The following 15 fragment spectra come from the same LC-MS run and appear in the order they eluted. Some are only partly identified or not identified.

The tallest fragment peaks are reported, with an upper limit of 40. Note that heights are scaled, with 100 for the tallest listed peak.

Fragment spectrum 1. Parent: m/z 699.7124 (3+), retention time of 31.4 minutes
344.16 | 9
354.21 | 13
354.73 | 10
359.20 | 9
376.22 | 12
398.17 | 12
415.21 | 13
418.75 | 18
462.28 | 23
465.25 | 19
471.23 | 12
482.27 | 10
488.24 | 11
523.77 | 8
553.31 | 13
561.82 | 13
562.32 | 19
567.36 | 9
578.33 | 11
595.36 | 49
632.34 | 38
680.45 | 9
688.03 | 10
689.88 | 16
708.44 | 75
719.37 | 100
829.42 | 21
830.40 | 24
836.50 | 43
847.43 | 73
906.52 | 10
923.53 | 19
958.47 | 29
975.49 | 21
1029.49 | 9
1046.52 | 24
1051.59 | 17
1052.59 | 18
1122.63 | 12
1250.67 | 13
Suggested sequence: no confident match

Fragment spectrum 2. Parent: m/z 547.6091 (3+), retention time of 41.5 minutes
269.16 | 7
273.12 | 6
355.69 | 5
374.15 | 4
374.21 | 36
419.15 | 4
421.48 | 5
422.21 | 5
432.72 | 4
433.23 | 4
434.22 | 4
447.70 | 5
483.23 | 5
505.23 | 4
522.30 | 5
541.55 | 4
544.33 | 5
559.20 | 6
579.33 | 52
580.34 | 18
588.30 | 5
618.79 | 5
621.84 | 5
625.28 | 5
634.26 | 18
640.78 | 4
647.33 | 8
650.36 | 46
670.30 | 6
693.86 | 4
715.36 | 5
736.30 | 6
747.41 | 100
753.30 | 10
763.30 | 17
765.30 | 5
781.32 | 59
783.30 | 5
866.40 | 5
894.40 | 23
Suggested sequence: SHEGPGSELPAGALYR 90%
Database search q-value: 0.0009
Matched peaks:
522.30: y4
579.33: y5
650.36: y6
747.41: y7
374.21: y7 2+
781.32: b8
894.40: b9
447.70: b9 2+
634.26: b7-H2O
763.30: b8-H2O
866.40: a9

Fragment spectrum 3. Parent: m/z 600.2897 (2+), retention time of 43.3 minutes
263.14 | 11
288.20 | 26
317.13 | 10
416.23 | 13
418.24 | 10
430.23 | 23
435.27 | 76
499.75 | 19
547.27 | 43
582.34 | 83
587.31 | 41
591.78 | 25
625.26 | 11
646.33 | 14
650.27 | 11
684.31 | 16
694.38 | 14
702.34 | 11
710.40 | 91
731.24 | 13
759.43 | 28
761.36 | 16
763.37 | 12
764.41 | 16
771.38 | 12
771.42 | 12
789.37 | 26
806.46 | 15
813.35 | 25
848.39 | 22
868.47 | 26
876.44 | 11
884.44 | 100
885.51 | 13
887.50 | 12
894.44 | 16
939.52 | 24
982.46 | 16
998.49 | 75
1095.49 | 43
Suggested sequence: NSNC[Propionamide]QFFIR 99%
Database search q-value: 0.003
Matched peaks:
288.20: y2
435.27: y3
582.34: y4
710.40: y5
884.44: y6
998.49: y7
499.75: y7 2+
418.24: y3-NH3
591.78: precursor-NH3 2+

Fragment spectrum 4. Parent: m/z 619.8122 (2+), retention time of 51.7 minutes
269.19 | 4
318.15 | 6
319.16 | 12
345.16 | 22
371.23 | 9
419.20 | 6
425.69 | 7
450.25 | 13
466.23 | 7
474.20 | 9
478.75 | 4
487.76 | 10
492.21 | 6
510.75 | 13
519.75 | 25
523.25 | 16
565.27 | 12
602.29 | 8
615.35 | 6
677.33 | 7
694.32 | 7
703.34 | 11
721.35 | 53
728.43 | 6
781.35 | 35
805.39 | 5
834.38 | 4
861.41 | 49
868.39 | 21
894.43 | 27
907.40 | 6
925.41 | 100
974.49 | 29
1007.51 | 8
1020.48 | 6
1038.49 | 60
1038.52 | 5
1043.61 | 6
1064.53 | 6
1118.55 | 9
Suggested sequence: SILGM[Oxidation]TPGFGDK 99%
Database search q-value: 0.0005
Matched peaks:
319.16: y3
466.23: y4
523.25: y5
721.35: y7
868.39: y8
925.41: y9
1038.49: y10
519.75: y10 2+
371.23: b4
602.29: y6-H2O
703.34: y7-H2O
425.69: y8-H2O 2+
861.41: y9-CH4SO
907.40: y9-H2O
974.49: y10-CH4SO
1020.48: y10-H2O
510.75: y10-H2O 2+
318.15: LGM[Oxidation] internal
474.20: PGFGD internal

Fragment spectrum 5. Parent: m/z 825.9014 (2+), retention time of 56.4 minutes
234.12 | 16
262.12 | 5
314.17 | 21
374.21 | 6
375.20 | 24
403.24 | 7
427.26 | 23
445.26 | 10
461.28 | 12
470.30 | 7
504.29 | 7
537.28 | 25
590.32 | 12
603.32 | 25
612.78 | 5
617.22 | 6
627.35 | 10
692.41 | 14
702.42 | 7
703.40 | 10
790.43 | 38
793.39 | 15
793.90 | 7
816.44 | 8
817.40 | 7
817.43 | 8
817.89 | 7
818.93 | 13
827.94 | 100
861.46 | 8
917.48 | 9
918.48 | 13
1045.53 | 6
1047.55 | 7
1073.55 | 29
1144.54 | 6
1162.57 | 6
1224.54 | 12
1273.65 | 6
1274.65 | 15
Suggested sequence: DVVIC[Trioxidation]PDASLEDAKK 90%
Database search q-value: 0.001
Matched peaks:
461.28: y4
590.32: y5
703.40: y6
790.43: y7
861.46: y8
1073.55: y10
537.28: y10 2+
1224.54: y11
612.78: y11 2+
314.17: b3
427.26: b4

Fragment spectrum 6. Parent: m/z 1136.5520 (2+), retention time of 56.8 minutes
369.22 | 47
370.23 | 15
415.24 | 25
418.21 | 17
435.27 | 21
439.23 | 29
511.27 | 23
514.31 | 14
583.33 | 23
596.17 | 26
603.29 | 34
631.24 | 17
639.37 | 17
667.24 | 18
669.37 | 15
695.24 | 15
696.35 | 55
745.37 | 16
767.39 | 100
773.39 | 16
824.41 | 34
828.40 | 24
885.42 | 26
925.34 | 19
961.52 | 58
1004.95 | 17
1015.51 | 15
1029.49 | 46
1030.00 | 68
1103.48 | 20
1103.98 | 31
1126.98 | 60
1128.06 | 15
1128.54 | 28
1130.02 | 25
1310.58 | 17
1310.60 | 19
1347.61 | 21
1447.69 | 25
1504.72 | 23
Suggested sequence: AAAPQAWAGPMEEPPQAQAPPR with an M+1 precursor 70%; else other 30%
Matched peaks:
369.22: y3
639.37: y6
961.52: y9
1447.69: y13
1504.72: y14
1029.49: y19 2+
439.23: b5
696.35: b7
767.39: b8
824.41: b9
1310.58: b13
1030.00: y19 2+ isotope

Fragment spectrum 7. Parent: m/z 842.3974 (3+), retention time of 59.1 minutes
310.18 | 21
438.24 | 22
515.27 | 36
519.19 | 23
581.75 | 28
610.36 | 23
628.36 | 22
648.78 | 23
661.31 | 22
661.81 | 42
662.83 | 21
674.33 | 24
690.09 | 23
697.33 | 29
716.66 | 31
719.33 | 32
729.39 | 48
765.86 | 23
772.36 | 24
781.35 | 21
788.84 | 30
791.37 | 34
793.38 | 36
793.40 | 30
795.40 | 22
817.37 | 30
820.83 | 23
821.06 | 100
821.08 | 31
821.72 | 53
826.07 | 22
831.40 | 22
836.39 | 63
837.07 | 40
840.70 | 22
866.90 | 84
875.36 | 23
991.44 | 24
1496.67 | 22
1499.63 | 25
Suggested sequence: [Glu->pyro-Glu]-EVVAGSHELGQDYEHVTM[Oxidation]LQER 30%; else other 70%
Matched peaks:
793.38: y6
515.27: y8 2+
661.31: y10 2+
310.18: b3
438.24: b5
791.37: b8
1496.67: b14
817.37: b15 2+
866.90: b16 2+
674.33: y5-H2O
729.39: y6-CH4SO
821.06: precursor-CH4SO 3+
836.39: precursor-H2O 3+

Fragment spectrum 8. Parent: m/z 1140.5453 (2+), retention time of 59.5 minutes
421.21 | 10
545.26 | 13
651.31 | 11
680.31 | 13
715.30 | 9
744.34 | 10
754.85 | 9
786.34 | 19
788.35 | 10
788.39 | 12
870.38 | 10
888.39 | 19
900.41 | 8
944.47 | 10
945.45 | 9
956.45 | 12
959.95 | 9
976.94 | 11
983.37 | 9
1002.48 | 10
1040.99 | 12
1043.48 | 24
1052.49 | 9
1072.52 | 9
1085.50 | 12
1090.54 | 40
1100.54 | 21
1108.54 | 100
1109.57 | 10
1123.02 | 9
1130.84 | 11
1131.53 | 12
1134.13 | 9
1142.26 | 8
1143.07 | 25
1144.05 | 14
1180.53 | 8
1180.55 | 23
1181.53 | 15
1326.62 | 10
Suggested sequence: ISGASEK[Succinyl]DIVHSGLAYTM[Oxidation]ER 30%; else other 70%
Matched peaks:
715.30: y5
786.34: y6
956.45: y8
1043.48: y9
1180.55: y10
545.26: b6
888.39: b8
1100.54: b10
651.31: y5-CH4SO
870.38: b8-H2O
1108.54: precursor-CH4SO 2+
1131.53: precursor-H2O 2+

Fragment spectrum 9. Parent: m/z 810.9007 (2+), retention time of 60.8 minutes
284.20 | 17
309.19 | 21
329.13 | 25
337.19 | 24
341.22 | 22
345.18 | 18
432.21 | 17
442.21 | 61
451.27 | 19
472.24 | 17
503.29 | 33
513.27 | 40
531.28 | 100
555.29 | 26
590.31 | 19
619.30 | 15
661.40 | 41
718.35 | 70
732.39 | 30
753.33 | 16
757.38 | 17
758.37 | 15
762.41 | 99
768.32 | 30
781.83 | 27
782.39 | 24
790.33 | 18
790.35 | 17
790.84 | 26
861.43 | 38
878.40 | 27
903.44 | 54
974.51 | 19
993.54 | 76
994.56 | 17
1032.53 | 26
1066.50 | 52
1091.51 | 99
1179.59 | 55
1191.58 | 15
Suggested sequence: GPC[Propionamide]IIYNEDN[Deamidated]GIIK 50%; else GPC[Propionamide]IIYN[Deamidated]EDNGIIK 10%; else other 40%
Same sequence; the site is what is uncertain.
Matched peaks for the leading candidate:
903.44: y8
1066.50: y9
1179.59: y10
590.31: y10 2+
782.39: y13 2+
329.13: b3
442.21: b4
555.29: b5
718.35: b6
284.20: GII internal

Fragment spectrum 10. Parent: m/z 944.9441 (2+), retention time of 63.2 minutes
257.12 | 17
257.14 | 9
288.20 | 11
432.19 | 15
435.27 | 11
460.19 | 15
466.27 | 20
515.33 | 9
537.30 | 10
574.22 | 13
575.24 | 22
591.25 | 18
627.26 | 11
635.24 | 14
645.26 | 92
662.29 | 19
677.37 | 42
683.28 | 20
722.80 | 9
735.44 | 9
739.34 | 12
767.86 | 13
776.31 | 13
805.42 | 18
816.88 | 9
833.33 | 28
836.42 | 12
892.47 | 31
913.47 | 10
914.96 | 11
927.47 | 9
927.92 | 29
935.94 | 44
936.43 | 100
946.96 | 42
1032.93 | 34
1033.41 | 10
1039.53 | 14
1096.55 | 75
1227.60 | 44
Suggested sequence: QQGYNAMGFSQGGQFLR 99%
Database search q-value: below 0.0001
Matched peaks:
288.20: y2
435.27: y3
677.37: y6
805.42: y7
892.47: y8
1039.53: y9
1096.55: y10
1227.60: y11
816.88: y15 2+
257.12: b2
591.25: b5
662.29: b6
460.19: b4-NH3
574.22: b5-NH3
645.26: b6-NH3
776.31: b7-NH3
833.33: b8-NH3
935.94: precursor-H2O 2+
936.43: precursor-NH3 2+

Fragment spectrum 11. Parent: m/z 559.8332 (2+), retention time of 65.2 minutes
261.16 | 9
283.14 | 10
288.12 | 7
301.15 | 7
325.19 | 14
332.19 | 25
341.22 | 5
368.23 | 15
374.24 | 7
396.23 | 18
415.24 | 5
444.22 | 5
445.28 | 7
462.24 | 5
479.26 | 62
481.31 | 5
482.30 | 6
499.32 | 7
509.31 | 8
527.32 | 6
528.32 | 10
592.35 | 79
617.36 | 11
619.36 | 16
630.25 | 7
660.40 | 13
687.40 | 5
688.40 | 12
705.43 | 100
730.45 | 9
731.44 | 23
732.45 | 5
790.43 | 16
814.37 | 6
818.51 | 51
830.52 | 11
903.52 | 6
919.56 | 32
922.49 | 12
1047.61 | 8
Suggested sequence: AGATLLIFANK 99%
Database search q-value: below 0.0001
Matched peaks:
261.16: y2
332.19: y3
479.26: y4
592.35: y5
705.43: y6
818.51: y7
919.56: y8
1047.61: y10
301.15: b4
527.32: b6
462.24: y4-NH3
688.40: y6-NH3
283.14: b4-H2O
396.23: b5-H2O
509.31: b6-H2O
499.32: a6
374.24: LIF internal
445.28: LIFA internal

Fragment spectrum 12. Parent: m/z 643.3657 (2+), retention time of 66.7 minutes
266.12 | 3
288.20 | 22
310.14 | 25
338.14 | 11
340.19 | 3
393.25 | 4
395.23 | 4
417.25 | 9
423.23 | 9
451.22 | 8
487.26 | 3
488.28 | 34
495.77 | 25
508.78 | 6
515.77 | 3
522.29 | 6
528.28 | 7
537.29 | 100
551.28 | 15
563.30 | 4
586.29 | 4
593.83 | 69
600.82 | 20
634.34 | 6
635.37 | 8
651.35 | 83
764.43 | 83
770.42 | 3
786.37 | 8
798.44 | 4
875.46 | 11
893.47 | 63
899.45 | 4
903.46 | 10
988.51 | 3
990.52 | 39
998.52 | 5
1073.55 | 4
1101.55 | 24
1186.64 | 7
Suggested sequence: VLT[Dehydrated]PELYAELR 90%
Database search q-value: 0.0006
Matched peaks:
288.20: y2
417.25: y3
488.28: y4
651.35: y5
764.43: y6
893.47: y7
990.52: y8
495.77: y8 2+
1073.55: y9
537.29: y9 2+
1186.64: y10
593.83: y10 2+
393.25: b4
522.29: b5
635.37: b6
798.44: b7
998.52: b9
875.46: y7-H2O
528.28: y9-H2O 2+
310.14: T[Dehydrated]PE internal
340.19: PEL internal
423.23: LT[Dehydrated]PE internal

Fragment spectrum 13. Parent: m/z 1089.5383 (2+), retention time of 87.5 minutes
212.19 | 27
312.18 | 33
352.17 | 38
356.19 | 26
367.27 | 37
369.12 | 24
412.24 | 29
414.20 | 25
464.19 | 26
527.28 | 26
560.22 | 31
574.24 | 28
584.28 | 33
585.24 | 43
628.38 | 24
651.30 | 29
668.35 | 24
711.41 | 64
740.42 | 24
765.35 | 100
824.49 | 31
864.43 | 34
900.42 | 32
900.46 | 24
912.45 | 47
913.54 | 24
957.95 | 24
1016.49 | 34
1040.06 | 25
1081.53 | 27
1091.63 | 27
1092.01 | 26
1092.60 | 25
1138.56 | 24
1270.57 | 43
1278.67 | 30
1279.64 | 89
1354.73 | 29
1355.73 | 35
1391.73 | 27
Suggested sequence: VNAAMN[Deamidated]GQLPFAVVGSMDEVK 70%; else other 30%
Matched peaks:
765.35: y7
864.43: y8
1391.73: y13
356.19: b4
900.42: b9
585.24: b6-NH3
414.20: N[Deamidated]GQL internal

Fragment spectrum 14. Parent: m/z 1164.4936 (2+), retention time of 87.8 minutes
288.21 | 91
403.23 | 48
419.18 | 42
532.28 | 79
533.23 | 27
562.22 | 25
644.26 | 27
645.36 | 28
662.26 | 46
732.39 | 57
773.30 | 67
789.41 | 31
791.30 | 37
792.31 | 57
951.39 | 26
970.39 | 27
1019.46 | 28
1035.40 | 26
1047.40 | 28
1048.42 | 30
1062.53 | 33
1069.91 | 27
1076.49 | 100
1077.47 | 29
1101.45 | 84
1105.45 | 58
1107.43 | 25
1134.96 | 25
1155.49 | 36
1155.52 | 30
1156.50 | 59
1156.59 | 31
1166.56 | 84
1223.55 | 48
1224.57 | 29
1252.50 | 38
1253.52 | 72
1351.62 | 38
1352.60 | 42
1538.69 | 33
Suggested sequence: MC[Propionamide]INT[Formyl]EWGAFGDDGSLEDIR 50%; else [Formyl]-MC[Propionamide]INTEWGAFGDDGSLEDIR 35%; else other 15%
Same sequence; the site is what is uncertain.
Matched peaks for the leading candidate:
288.21: y2
403.23: y3
532.28: y4
645.36: y5
732.39: y6
789.41: y7
1019.46: y9
1076.49: y10
1223.55: y11
1351.62: y13
419.18: b3
533.23: b4
662.26: b5
791.30: b6
1105.45: b9
1252.50: b10
644.26: b5-H2O
773.30: b6-H2O
1155.49: precursor-H2O 2+

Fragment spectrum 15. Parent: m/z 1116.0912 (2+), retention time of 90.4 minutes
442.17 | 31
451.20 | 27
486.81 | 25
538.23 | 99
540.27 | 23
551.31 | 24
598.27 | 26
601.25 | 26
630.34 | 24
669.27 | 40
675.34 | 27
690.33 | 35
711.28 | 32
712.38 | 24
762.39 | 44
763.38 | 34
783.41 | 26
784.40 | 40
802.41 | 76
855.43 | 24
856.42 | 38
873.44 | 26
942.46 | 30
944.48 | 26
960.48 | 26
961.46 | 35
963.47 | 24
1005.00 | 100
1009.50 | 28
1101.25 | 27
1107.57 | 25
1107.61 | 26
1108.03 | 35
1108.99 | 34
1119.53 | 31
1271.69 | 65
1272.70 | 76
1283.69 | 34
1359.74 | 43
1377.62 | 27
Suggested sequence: VTSTWNLASPLLSVSVDGTQR 85%; else other 15%
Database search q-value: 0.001
Matched peaks:
675.34: y6
762.39: y7
1271.69: y12
802.41: b7
873.44: b8
960.48: b9
1283.69: b12
784.40: b7-H2O
855.43: b8-H2O
856.42: b8-NH3
942.46: b9-H2O
1107.57: precursor-NH3 2+
1272.70: y12 isotope

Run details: Organism: Homo sapiens. Recorded for this sample: material: cerebral cortex; clinical group: chronic traumatic encephalopathy; extract: sarkosyl-insoluble fraction. The protease used was trypsin. The measurements were made on timsTOF Pro.